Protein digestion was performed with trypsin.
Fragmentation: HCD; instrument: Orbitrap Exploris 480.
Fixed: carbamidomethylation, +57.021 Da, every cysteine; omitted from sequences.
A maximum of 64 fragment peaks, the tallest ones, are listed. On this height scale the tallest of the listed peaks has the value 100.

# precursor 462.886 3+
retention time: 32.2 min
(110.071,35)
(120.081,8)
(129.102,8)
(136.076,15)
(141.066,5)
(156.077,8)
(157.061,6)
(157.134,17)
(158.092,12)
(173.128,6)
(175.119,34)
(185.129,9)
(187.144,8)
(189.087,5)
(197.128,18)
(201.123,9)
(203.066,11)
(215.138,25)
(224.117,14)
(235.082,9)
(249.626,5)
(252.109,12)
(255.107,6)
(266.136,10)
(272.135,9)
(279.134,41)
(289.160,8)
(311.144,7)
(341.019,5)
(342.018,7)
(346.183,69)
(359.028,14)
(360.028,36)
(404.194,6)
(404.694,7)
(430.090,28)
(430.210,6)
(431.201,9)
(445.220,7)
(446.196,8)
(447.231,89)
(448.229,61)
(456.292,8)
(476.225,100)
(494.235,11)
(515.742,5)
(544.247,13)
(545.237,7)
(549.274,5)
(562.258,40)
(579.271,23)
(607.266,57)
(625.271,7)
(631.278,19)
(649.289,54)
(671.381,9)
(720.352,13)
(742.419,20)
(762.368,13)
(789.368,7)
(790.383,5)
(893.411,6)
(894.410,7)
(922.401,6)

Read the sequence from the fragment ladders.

The 3+ precursor at m/z 462.886 corresponds to a neutral mass of 1385.636 Da.

y series from the C-terminal end, starting value H2O + H+ (19.018):
y1 175.119: +156.101 = R
y2 289.160: +114.041 = N
y3 346.183: +57.023 = G
y4 447.231: +101.048 = T
y5 562.258: +115.027 = D
y6 649.289: +87.031 = S
y7 762.368: +113.079 = L/I
y8 893.411: +131.043 = M
Going from the last y ion to the whole peptide (MH+): 493.23 = a gap that this step does not resolve

b series, N-terminal end first, starting from the mass of a proton (1.007):
b 494.235: +493.228 = a gap that this step does not resolve
b 625.271: +131.036 = M

Reading, N- to C-terminus: <gap 493.228>MLSDTGNR (unresolved stretches are given as masses). Each L may be isoleucine.

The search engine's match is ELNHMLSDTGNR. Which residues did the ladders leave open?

The gap of 493.228 is ELNH, calculated 493.228.
The whole peptide comes to 1385.636 Da, against 1385.636 measured.

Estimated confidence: 0.99
Peak annotations:
175.12	y1
289.16	y2
346.18	y3
447.23	y4
224.12	y4++
562.26	y5
649.29	y6
762.37	y7
893.41	y8
515.74	y9++
494.24	b4
625.27	b5
158.09	y1-NH3
272.14	y2-NH3
430.21	y4-NH3
544.25	y5-H2O
545.24	y5-NH3
631.28	y6-H2O
476.23	b4-H2O
607.27	b5-H2O
720.35	b6-H2O
404.19	b7-H2O++
922.40	b8-H2O
215.14	a2
173.13	LS-CO internal
201.12	LS internal
203.07	SD internal
252.11	NH internal
110.07	immonium H